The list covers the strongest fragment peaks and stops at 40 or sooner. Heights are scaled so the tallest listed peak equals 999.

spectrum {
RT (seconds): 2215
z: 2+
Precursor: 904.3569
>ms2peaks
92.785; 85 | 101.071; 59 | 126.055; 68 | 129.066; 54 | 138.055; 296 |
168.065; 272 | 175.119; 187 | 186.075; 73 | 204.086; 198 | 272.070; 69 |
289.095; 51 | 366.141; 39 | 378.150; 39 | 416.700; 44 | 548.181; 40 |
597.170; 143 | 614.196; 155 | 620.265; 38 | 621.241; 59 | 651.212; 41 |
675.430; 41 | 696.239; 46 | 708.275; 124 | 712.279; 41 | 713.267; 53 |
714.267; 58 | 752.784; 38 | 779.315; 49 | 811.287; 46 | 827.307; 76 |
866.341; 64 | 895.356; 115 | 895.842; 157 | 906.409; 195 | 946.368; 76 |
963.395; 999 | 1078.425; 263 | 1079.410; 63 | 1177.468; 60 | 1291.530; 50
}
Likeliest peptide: QC(cam)NNNVDPSASGNC(cam)DR
Assignment confidence: 0.99
Formula: C66H106N26O30S2; Bond coverage: 9 of 15; From protein: Laminin subunit gamma-2 (LAMC2, Q13753); Neutral mass: 1806.699 Da; Residues the ladder does not order: Q1-C2, N5-V6, G12-D15
Peak assignments: 175.119 -> y1 +R, 621.241 -> y5, 708.275 -> y6 +S, 779.315 -> y7 +A, 866.341 -> y8 +S, 963.395 -> y9 +P, 1078.425 -> y10 +D, 1291.530 -> y12 +NV, 289.095 -> b2 +QC(cam), 946.368 -> y9-NH3, 272.070 -> b2-NH3, 614.196 -> b5-NH3, 712.279 -> b6-H2O, 713.267 -> b6-NH3, 827.307 -> b7-H2O, 101.071 -> a1, 895.356 -> precursor-H2O++, 895.842 -> precursor-NH3++

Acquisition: Origin (species): Homo sapiens. Peptides were fragmented with HCD.